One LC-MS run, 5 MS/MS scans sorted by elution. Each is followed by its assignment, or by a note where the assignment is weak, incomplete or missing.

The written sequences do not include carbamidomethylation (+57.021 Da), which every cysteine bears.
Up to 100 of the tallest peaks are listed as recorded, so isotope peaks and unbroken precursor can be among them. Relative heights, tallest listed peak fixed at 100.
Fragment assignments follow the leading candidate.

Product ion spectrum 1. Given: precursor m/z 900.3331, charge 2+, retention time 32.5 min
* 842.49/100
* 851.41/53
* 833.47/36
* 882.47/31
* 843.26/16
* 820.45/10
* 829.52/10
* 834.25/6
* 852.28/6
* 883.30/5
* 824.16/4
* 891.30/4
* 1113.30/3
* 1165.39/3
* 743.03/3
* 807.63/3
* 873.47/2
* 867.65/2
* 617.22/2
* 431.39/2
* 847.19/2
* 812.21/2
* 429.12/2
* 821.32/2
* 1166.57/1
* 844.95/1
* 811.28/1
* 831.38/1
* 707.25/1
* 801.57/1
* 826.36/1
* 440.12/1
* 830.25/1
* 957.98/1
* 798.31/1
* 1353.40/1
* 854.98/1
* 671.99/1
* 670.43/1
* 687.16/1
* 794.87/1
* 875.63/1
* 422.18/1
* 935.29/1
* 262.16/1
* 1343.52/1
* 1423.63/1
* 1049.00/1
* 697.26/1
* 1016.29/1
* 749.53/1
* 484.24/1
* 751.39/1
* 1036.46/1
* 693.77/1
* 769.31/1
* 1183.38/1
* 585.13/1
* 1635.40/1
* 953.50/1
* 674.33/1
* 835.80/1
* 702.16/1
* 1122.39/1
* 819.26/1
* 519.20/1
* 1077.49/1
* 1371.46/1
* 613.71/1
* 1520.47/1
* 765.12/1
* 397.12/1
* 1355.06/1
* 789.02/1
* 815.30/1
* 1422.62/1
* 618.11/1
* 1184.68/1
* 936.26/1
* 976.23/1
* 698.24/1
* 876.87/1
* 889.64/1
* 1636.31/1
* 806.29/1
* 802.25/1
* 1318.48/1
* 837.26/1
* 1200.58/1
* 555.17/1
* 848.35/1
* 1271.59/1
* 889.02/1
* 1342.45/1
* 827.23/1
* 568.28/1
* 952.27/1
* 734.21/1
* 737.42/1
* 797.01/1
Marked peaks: 617.22 y5, 618.11 y5 isotope, 743.03 y14++, 807.63 y15++, 824.16 b9, 851.41 precursor-H3PO4++, 891.30 precursor-H2O++, 1113.30 y9, 1165.39 b12-H2O, 1166.57 b12-H2O isotope
Candidate sequences:
  EGEAAGGDHETESTS[+79.9663]DK [about even, 60%]
  EGEAAGGDHETES[+79.9663]TSDK [less likely, 25%]
  EGEAAGGDHETEST[+79.9663]SDK [less likely, 10%]
Positional isomers that this scan does not fully resolve.

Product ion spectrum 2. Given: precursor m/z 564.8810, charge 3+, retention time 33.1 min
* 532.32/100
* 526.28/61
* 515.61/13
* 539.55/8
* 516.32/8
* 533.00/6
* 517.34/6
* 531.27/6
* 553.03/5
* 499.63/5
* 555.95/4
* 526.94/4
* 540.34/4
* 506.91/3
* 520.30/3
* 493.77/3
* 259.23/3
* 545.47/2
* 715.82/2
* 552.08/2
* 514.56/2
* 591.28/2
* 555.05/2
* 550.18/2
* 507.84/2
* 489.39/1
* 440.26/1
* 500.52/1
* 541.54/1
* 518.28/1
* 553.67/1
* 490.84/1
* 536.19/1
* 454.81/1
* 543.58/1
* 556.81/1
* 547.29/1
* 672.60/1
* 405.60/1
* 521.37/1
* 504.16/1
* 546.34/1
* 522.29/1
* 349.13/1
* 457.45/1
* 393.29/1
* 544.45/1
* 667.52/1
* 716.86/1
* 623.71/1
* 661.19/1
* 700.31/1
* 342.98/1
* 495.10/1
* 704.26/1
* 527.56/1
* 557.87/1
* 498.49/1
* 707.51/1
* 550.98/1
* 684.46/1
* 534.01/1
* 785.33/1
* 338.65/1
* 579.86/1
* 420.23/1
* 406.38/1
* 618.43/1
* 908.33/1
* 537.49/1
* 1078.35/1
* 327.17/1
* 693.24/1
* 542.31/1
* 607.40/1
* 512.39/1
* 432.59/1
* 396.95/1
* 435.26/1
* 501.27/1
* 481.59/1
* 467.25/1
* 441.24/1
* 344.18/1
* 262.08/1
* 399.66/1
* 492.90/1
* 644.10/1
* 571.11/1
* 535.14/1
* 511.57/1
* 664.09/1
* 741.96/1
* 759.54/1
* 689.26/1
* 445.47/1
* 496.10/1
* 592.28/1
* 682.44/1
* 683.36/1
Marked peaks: 259.23 y5++, 532.32 precursor-H3PO4+++, 539.55 b10-H3PO4++
Candidate sequences:
  HDTSAS[+79.9663]TQST[+79.9663]PASSR [less likely, 20%]
  HDTSAS[+79.9663]TQS[+79.9663]TPASSR [less likely, 15%]
  HDTS[+79.9663]ASTQST[+79.9663]PASSR [less likely, 15%]
  HDTS[+79.9663]ASTQS[+79.9663]TPASSR [less likely, 10%]
  other [about even, 40%]
Positional isomers that this scan does not fully resolve.

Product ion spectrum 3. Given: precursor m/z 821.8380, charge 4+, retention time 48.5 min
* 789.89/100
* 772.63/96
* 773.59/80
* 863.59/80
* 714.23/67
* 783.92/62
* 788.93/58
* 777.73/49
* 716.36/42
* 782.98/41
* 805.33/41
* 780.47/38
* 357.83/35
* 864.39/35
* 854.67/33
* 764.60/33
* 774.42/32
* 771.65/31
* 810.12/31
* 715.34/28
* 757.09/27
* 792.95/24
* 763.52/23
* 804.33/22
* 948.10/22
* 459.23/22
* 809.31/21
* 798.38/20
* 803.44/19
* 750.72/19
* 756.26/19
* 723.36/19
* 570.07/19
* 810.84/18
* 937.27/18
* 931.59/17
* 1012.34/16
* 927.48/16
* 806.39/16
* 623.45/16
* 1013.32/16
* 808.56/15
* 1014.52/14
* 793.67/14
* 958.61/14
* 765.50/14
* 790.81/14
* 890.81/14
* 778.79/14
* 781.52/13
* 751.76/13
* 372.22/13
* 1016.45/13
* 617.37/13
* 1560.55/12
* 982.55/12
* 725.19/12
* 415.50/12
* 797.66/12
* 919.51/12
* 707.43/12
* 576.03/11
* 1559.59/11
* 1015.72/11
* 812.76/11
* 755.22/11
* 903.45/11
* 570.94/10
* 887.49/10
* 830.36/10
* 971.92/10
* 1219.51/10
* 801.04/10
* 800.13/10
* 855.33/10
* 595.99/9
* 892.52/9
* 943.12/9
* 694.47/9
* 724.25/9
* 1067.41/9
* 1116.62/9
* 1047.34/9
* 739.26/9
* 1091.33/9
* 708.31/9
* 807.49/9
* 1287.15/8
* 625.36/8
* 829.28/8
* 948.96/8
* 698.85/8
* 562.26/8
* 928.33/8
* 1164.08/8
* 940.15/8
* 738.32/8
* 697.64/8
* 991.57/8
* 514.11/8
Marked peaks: 357.83 y7++, 372.22 y3, 459.23 y4, 514.11 b5, 617.37 y6, 714.23 y7, 715.34 y7 isotope, 771.65 b15-H2O++ or y14++, 780.47 b15++, 797.66 precursor-H3PO4++++, 829.28 y8 or b16++, 863.59 y16++, 887.49 b9, 927.48 y17++, 943.12 y18-H3PO4++, 958.61 y9, 1016.45 b10, 1164.08 b22++, 1559.59 b15
Candidate sequences:
  ELVGDTGSQEGDNEQPSGS[+79.9663]ETEEDPSASPQK [about even, 45%]
  ELVGDTGSQEGDNEQPS[+79.9663]GSETEEDPSASPQK [less likely, 25%]
  ELVGDTGSQEGDNEQPSGSET[+79.9663]EEDPSASPQK [less likely, 15%]
Positional isomers that this scan does not fully resolve.

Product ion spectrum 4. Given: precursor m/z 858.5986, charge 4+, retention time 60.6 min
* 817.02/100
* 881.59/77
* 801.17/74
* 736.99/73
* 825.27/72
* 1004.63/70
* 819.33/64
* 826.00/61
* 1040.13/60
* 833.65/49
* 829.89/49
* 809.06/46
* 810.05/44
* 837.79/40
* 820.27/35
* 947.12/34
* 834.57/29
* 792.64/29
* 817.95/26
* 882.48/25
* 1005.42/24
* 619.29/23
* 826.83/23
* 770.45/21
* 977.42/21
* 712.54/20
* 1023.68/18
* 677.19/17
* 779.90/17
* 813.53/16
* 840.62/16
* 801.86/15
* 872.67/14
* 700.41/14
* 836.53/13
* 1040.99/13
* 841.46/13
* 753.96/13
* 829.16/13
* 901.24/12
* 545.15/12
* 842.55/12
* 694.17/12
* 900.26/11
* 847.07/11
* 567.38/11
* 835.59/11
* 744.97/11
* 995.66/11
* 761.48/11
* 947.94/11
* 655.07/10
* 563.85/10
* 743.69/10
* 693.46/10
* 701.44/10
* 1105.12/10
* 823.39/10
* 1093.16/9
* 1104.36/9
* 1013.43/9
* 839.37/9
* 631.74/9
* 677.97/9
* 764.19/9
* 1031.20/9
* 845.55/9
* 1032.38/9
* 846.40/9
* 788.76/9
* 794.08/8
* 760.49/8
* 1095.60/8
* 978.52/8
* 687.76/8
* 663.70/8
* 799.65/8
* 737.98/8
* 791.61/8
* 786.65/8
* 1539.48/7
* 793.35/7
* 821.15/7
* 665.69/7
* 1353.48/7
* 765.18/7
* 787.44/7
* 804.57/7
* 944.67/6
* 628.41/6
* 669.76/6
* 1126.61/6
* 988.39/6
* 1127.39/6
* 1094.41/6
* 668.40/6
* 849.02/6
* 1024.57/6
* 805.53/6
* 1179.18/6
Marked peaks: 567.38 y10++, 736.99 y19+++ or y13++, 817.02 y14++, 839.37 b8-H3PO4, 881.59 y15++, 900.26 b16++, 947.12 y16++, 977.42 y9, 978.52 y9 isotope, 1004.63 y17++, 1013.43 b10-H3PO4, 1040.13 y18++, 1104.36 y19++, 1126.61 b11-H3PO4, 1179.18 b21-H3PO4++, 1353.48 b12, 1539.48 b14
Candidate sequences:
  VPT[+79.9663]EEEDGSSLEADMECPNQRPTESSDVDK [about even, 50%]
  VPTEEEDGS[+79.9663]SLEADMECPNQRPTESSDVDK [less likely, 20%]
  VPTEEEDGSS[+79.9663]LEADMECPNQRPTESSDVDK [less likely, 15%]
Positional isomers that this scan does not fully resolve.

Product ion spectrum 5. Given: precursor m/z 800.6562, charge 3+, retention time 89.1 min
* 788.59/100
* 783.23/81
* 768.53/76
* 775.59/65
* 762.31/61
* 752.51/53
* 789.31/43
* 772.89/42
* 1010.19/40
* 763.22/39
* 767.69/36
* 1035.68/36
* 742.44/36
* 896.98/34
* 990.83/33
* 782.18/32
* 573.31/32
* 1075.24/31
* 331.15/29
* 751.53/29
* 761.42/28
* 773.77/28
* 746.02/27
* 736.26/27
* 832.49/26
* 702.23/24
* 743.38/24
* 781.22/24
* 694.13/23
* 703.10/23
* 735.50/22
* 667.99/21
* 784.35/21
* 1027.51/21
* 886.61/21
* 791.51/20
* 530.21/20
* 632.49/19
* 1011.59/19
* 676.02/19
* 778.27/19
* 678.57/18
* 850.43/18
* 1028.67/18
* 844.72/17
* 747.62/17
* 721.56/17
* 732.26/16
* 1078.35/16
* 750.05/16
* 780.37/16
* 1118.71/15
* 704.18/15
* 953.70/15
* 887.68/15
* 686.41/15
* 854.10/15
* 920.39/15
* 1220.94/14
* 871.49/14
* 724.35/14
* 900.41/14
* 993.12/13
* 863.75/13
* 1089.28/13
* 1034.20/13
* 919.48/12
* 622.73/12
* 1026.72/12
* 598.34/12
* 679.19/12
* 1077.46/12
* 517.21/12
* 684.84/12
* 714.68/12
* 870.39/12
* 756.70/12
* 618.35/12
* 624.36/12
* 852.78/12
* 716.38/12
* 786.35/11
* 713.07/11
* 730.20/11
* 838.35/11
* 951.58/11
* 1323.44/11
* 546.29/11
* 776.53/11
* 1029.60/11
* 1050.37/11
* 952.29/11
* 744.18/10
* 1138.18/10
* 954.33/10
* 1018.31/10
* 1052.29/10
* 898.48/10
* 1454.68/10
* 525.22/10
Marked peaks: 331.15 y3, 517.21 y5, 598.34 b5, 632.49 y12++, 676.02 y13++, 724.35 b7-H3PO4 or y14-H2O++, 767.69 precursor-H3PO4+++, 832.49 y8, 919.48 y9, 990.83 b18-H2O++, 1010.19 y19++, 1035.68 b19++, 1050.37 b9, 1077.46 y11, 1323.44 b11
Candidate sequences:
  SFFTDGS[+79.9663]LDSWGTSEDADAPSK [about even, 55%]
  SFFTDGSLDS[+79.9663]WGTSEDADAPSK [less likely, 15%]
  S[+79.9663]FFTDGSLDSWGTSEDADAPSK [less likely, 15%]
  other [less likely, 15%]
Positional isomers that this scan does not fully resolve.

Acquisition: The sample material stems from Mus musculus. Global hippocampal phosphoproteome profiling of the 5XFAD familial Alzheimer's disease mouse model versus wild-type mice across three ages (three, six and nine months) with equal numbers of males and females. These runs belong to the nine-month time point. Sample details: material: hippocampus; time: 9 months of age; extract: TiO2-enriched phosphopeptides. The protein sample was treated with trypsin for digestion. Peptides were fragmented with CID and the spectra were recorded on LTQ Orbitrap Elite. MS2 resolution: low (0.5 m/z tolerance).